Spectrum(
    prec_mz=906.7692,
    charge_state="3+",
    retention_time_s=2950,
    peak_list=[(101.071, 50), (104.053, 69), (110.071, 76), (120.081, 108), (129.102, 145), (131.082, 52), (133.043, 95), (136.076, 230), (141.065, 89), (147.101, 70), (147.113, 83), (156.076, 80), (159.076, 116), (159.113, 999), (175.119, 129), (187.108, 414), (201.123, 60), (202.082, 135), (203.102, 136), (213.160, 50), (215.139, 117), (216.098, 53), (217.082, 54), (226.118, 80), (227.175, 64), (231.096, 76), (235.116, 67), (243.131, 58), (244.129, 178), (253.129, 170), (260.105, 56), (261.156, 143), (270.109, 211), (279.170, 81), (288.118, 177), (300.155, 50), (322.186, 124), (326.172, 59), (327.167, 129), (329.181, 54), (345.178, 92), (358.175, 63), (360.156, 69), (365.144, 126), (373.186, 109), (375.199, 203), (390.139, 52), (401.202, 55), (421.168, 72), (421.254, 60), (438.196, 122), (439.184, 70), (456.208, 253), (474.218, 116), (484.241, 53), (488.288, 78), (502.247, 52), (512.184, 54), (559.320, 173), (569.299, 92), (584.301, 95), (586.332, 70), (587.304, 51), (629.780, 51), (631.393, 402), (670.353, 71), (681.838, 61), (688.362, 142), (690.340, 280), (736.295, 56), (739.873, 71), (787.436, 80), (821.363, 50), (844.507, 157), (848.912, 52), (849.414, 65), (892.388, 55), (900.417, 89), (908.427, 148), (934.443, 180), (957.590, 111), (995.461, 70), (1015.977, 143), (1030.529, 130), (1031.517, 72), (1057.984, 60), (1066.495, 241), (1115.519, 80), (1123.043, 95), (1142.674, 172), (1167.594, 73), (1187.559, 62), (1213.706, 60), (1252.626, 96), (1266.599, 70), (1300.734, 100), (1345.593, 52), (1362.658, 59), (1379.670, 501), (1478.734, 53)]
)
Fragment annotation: {"a2": 159.11, "y12": 1379.67, "b2": 187.11, "y12(2+)": 690.34, "b5-H2O": 456.21, "y19(2+)": 1066.50, "immonium Y": 136.08, "int. GTE-H2O": 270.11, "y3": 375.20, "y17(2+)": 934.44, "b3": 244.13, "int. GTE": 288.12, "y5": 559.32, "b9": 908.43, "y1-H2O": 129.10, "b19(2+)": 1015.98, "y2": 261.16, "int. TE-CO": 203.10, "int. NS": 202.08, "y9": 1030.53, "b4-H2O": 327.17, "int. IT": 215.14, "b5": 474.22, "int. GT": 159.08, "y20(2+)": 1123.04, "y10(2+)": 584.30, "b6-H2O": 569.30, "b4": 345.18, "int. GT-H2O": 141.07, "y1": 147.11, "y7": 787.44, "b3-H2O": 226.12, "y4": 488.29, "immonium H": 110.07, "int. TE": 231.10, "y10": 1167.59, "y13(2+)": 739.87, "y23(2+)": 1266.60, "immonium M": 104.05, "y15(2+)+i": 849.41, "y3-NH3": 358.18, "y21(2+)": 1187.56, "y19-NH3(2+)": 1057.98, "y12-NH3": 1362.66, "int. GTEI": 401.20, "y13": 1478.73, "y2(2+)": 131.08, "y15(2+)": 848.91, "b6": 587.30, "int. VEA": 300.16}
Best hit: SVGTEITYGNSMVPDHGWVEALNNK [confident]
Mods: none
Formula: C118H180N32O40S
Monoisotopic mass: 2717.2755 Da
Mass error: +3.8 ppm
Matched intensity: 63%
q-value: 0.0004
Specificity: one end was not made by the enzyme
Order not shown by the fragments: S1-V2, T7-Y8, S11-M12, P14-D15, G17-W18

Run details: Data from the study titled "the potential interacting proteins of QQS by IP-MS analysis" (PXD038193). This sample is of Arabidopsis thaliana origin. Experimental condition: material: anthers; time: flower stage 12-15; genotype: QQS overexpression (35S:QQS-GFP); extract: anti-GFP immunoprecipitation. The digest was prepared with trypsin. Fragmentation was carried out by HCD, with LTQ as the instrument.